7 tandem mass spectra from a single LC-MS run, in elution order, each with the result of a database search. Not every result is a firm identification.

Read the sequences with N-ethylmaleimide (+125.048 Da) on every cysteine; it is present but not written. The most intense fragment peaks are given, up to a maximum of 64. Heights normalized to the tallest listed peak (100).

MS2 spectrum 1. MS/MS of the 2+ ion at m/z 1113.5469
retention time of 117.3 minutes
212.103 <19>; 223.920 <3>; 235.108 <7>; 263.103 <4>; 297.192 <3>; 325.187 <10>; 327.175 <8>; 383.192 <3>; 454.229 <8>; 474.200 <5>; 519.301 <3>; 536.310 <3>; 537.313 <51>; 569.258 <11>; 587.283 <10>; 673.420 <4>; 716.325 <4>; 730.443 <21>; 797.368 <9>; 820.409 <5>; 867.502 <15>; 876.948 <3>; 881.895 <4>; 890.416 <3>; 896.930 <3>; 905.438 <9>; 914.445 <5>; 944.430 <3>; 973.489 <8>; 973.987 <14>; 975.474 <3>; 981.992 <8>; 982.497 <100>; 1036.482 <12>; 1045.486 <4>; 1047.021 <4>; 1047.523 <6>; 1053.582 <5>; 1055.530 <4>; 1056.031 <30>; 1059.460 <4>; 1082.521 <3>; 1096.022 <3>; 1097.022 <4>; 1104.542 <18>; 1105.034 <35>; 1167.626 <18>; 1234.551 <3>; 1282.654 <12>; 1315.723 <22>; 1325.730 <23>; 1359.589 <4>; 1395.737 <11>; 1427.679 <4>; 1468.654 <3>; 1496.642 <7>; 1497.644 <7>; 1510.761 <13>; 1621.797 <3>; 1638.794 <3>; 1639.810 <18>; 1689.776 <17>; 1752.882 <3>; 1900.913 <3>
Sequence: DFPNIEDLDNWHGK(+8)PLGDK(+8)
Match confidence: very high, 99%
Competing matches: none close
Protein's organism: Drosophila melanogaster
Explained peaks: 212.103 -> int. PN, 235.108 -> a2+, 263.103 -> b2+, 325.187 -> int. PNI, 327.175 -> y3+, 383.192 -> int. PLGD, 454.229 -> int. PNIE, 474.200 -> b4+, 519.301 -> y5-H2O+, 537.313 -> y5+, 569.258 -> int. PNIED, 587.283 -> b5+, 673.420 -> y6+, 716.325 -> b6+, 730.443 -> y7+, 820.409 -> y14++, 867.502 -> y8+, 876.948 -> y15++, 944.430 -> b8+, 973.489 -> y17-H2O++, 973.987 -> y17-NH3++, 982.497 -> y17++, 1036.482 -> b18++, 1047.021 -> y18-H2O++, 1047.523 -> y18-NH3++, 1053.582 -> y9+, 1056.031 -> y18++, 1059.460 -> b9+, 1104.542 -> p-H2O++, 1105.034 -> p-NH3++, 1167.626 -> y10+, 1282.654 -> y11+, 1359.589 -> b11+, 1395.737 -> y12+, 1468.654 -> a12+, 1496.642 -> b12+, 1497.644 -> b12+ isotope, 1510.761 -> y13+, 1621.797 -> y14-H2O+, 1639.810 -> y14+, 1689.776 -> b14+, 1752.882 -> y15+

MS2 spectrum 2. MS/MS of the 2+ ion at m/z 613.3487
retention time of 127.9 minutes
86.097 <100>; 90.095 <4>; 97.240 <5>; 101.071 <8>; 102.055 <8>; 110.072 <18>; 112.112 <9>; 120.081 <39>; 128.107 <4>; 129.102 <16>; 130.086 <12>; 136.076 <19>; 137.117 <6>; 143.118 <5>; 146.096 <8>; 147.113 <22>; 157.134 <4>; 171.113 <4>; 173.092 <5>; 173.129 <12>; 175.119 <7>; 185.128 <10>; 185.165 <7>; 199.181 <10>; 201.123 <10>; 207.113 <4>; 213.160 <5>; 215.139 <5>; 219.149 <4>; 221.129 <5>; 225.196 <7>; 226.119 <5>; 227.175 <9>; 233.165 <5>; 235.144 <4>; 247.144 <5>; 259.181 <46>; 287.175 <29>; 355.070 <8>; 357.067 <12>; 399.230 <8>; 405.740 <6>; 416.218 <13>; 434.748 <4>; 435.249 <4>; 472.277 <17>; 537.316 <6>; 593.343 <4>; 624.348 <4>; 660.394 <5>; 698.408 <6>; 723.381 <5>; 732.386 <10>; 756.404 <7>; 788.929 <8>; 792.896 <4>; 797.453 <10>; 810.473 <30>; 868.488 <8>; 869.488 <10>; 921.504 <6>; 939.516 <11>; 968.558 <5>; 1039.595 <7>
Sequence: (+26)-LFEPQLPVEK
Match confidence: very low, 35%
Competing matches: none close
Explained peaks: 86.097 -> imm. L/I, 101.071 -> imm. Q, 102.055 -> imm. E, 112.112 -> a1+, 120.081 -> imm. F, 129.102 -> y1-H2O+, 130.086 -> y1-NH3+, 147.113 -> y1+, 226.119 -> int. PQ, 259.181 -> a2+, 287.175 -> b2+, 405.740 -> y7++, 416.218 -> b3+, 472.277 -> y4+, 810.473 -> y7+, 921.504 -> y8-H2O+, 939.516 -> y8+

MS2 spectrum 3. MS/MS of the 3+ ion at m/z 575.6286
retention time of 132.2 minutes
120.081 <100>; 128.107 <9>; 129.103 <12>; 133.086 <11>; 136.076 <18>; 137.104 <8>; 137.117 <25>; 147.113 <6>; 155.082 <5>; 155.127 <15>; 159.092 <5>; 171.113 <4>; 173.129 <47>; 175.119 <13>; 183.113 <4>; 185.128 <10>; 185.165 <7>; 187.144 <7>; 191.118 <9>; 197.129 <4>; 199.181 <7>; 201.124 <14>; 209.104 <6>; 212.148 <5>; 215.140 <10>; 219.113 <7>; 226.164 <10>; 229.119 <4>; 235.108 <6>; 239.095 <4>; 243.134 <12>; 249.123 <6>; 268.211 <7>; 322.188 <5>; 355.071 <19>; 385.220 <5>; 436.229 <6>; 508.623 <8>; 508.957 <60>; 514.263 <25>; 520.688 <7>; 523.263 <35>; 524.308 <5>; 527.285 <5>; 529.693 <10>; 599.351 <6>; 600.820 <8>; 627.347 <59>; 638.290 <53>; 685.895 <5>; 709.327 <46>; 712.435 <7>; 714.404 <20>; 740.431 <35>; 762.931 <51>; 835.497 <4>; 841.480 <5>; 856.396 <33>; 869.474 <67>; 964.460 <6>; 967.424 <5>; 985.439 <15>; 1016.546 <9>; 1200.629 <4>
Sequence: RLDEILEFAN(deam)SNFR
Match confidence: very high, 99%
Competing matches: none close
Explained peaks: 120.081 -> imm. F, 175.119 -> y1+, 191.118 -> int. FA-CO, 201.124 -> int. LD-CO, 215.140 -> int. EI-CO, 219.113 -> int. FA, 229.119 -> int. LD, 243.134 -> int. EI, 249.123 -> b4-NH3++, 322.188 -> y2+, 385.220 -> b3+, 436.229 -> y3+, 514.263 -> b4+, 523.263 -> y4+, 599.351 -> a5+, 627.347 -> b5+, 638.290 -> y5+, 709.327 -> y6+, 712.435 -> a6+, 740.431 -> b6+, 841.480 -> a7+, 856.396 -> y7+, 869.474 -> b7+, 967.424 -> y8-H2O+, 985.439 -> y8+, 1016.546 -> b8+

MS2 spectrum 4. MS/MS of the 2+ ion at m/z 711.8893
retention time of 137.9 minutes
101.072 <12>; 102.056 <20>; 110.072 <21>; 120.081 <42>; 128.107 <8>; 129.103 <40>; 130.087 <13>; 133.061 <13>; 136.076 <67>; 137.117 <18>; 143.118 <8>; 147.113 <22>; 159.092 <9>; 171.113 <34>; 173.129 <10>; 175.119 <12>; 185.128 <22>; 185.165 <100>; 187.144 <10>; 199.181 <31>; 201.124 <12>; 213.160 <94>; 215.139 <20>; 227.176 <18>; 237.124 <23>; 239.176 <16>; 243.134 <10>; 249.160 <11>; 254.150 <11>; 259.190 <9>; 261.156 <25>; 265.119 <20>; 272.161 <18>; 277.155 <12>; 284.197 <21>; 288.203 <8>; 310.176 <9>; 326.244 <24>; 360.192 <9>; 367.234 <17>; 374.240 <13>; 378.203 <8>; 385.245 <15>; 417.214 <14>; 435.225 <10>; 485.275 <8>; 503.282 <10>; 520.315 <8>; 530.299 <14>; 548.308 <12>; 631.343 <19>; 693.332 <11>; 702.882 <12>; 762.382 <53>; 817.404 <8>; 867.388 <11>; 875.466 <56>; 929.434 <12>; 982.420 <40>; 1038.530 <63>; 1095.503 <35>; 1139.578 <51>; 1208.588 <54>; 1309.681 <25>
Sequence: IGLTYLMQQ(deam)LNK
Match confidence: high, 95%
Competing matches: IGLTYLMQ(deam)QLNK [very low, 5%]
These differ only in where the modification sits.
Protein's organism: Drosophila melanogaster
Explained peaks (best match): 101.072 -> imm. Q, 129.103 -> y1-H2O+, 130.087 -> y1-NH3+, 136.076 -> imm. Y, 143.118 -> a2+, 147.113 -> y1+, 171.113 -> b2+, 254.150 -> int. GLT-H2O, 261.156 -> y2+, 272.161 -> int. GLT, 284.197 -> b3+, 360.192 -> int. LTY-H2O, 367.234 -> b4-H2O+, 374.240 -> y3+, 378.203 -> int. LTY, 385.245 -> b4+, 435.225 -> int. GLTY, 485.275 -> y4-H2O+, 503.282 -> y4+, 520.315 -> a5+, 530.299 -> b5-H2O+, 548.308 -> b5+, 631.343 -> y5+, 702.882 -> p-H2O++, 762.382 -> y6+, 875.466 -> y7+, 1038.530 -> y8+, 1139.578 -> y9+, 1309.681 -> y11+

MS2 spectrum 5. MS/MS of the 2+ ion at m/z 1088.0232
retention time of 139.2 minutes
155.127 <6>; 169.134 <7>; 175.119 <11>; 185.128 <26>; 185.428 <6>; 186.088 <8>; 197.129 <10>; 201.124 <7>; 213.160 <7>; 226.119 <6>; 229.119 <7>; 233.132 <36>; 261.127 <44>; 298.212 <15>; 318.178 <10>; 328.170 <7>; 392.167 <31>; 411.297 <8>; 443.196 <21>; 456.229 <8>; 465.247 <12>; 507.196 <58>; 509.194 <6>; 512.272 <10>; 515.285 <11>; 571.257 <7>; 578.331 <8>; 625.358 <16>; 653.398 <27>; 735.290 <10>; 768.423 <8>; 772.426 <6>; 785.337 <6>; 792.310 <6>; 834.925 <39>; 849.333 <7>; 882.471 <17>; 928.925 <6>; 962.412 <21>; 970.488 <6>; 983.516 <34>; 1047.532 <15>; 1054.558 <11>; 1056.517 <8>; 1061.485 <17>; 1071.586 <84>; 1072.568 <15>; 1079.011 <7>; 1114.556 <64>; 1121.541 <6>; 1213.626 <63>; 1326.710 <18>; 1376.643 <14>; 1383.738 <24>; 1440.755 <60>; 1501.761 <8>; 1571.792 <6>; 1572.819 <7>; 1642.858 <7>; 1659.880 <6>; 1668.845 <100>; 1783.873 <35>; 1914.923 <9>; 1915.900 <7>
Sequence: M(ox)LMDPMGGIVMTNDGNAILR(+10)
Match confidence: very high, 98%
Competing matches: none close
Protein's organism: Drosophila melanogaster
Explained peaks: 185.128 -> y1+, 186.088 -> int. NA, 197.129 -> b2-CH4SO+, 213.160 -> int. IV, 233.132 -> a2+, 261.127 -> b2+, 298.212 -> y2+, 328.170 -> b3-CH4SO+, 392.167 -> b3+, 411.297 -> y3+, 443.196 -> b4-CH4SO+, 456.229 -> int. PMGGI, 507.196 -> b4+, 653.398 -> y6+, 735.290 -> b6+, 768.423 -> y7+, 785.337 -> b8-CH4SO+, 792.310 -> b7+, 834.925 -> y16++, 849.333 -> b8+, 882.471 -> y8+, 962.412 -> b9+, 983.516 -> y9+, 1061.485 -> b10+, 1079.011 -> p-H2O++, 1114.556 -> y10+, 1213.626 -> y11+, 1326.710 -> y12+, 1383.738 -> y13+, 1440.755 -> y14+, 1571.792 -> y15+, 1668.845 -> y16+, 1783.873 -> y17+, 1914.923 -> y18+

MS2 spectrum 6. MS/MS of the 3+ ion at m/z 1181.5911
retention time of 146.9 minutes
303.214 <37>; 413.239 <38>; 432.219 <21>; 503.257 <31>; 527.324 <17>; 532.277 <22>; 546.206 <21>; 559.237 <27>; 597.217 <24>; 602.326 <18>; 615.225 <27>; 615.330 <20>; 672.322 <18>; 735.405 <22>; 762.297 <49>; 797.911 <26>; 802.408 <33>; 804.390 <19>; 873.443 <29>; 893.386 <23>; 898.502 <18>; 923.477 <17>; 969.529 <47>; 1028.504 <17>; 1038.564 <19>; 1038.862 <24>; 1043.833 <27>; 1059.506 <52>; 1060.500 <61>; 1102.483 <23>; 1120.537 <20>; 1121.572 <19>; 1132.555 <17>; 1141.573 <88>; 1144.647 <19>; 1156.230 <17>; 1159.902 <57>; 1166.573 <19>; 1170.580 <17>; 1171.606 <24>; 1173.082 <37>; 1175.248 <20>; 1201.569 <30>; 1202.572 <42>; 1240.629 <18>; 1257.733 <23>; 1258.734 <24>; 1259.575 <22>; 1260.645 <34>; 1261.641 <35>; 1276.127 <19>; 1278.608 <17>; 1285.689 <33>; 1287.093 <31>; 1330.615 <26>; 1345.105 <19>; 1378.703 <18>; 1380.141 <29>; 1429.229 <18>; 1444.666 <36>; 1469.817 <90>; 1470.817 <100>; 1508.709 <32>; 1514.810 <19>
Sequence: ILADIKEADGDVAGAATVMEELQVETYGSM(ox)DKR with an M+1 precursor
Match confidence: high, 90%
Competing matches: none close
Protein's organism: Drosophila melanogaster
Explained peaks: 303.214 -> y2+, 413.239 -> b4+, 797.911 -> b17-NH3++, 969.529 -> b9+, 1102.483 -> y9+, 1141.573 -> b11+, 1159.902 -> p-CH4SO+++, 1175.248 -> p-H2O+++, 1201.569 -> y10+, 1202.572 -> y10+ isotope, 1240.629 -> b12+, 1276.127 -> b25-H2O++, 1278.608 -> y24-NH3++, 1287.093 -> y24++, 1378.703 -> y12-CH4SO+, 1380.141 -> y26++, 1444.666 -> y27++, 1508.709 -> y28++

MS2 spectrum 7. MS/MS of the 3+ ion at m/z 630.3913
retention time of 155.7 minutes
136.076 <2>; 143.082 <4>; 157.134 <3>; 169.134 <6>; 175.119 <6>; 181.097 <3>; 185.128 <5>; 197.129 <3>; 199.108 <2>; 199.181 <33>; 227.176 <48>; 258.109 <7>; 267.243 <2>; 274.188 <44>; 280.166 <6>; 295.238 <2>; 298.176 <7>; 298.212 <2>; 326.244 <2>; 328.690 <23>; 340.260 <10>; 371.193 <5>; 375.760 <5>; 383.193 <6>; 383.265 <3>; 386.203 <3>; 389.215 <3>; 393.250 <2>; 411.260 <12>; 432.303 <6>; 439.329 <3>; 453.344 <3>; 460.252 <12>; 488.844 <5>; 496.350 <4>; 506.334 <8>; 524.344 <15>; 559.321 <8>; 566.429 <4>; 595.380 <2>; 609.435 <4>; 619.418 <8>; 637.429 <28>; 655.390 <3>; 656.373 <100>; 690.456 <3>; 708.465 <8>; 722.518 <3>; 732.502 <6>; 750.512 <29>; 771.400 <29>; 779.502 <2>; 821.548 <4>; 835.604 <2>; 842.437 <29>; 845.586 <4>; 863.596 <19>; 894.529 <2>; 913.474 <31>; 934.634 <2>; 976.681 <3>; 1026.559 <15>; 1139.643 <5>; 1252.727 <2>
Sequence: LLLPTVLLLAADPVAN(deam)VR
Match confidence: very high, 99%
Competing matches: none close
Protein's organism: Drosophila melanogaster
Explained peaks: 143.082 -> int. AA, 157.134 -> int. LA-CO, 169.134 -> int. PV-CO, 175.119 -> y1+, 181.097 -> int. PT-H2O, 185.128 -> int. LA, 197.129 -> int. PV, 199.108 -> int. PT, 199.181 -> a2+, 227.176 -> b2+, 258.109 -> int. AAD, 274.188 -> y2+, 280.166 -> y5++, 298.176 -> int. PTV, 298.212 -> int. LLA, 326.244 -> int. VLL, 328.690 -> y6++, 340.260 -> b3+, 371.193 -> int. LAAD, 383.193 -> int. ADPV, 386.203 -> y7++, 389.215 -> y3+, 411.260 -> int. LPTV, 439.329 -> int. VLLL, 460.252 -> y4+, 524.344 -> int. PTVLL, 559.321 -> y5+, 609.435 -> a6+, 619.418 -> b6-H2O+, 637.429 -> b6+, 656.373 -> y6+, 722.518 -> a7+, 732.502 -> b7-H2O+, 750.512 -> b7+, 771.400 -> y7+, 835.604 -> a8+, 842.437 -> y8+, 845.586 -> b8-H2O+, 863.596 -> b8+, 913.474 -> y9+, 976.681 -> b9+, 1026.559 -> y10+, 1139.643 -> y11+, 1252.727 -> y12+

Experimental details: The sample originates from Drosophila melanogaster. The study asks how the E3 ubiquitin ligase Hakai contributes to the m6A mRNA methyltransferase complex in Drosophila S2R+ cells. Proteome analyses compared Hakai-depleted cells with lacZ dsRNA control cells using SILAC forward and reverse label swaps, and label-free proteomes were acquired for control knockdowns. Conditions of this sample: strain: S2R+; material: cells; silac mix: Hakai knockdown (heavy) vs lacZ control knockdown (light), forward. The protein sample was treated with trypsin for digestion. Data were collected with HCD fragmentation on Q Exactive Plus.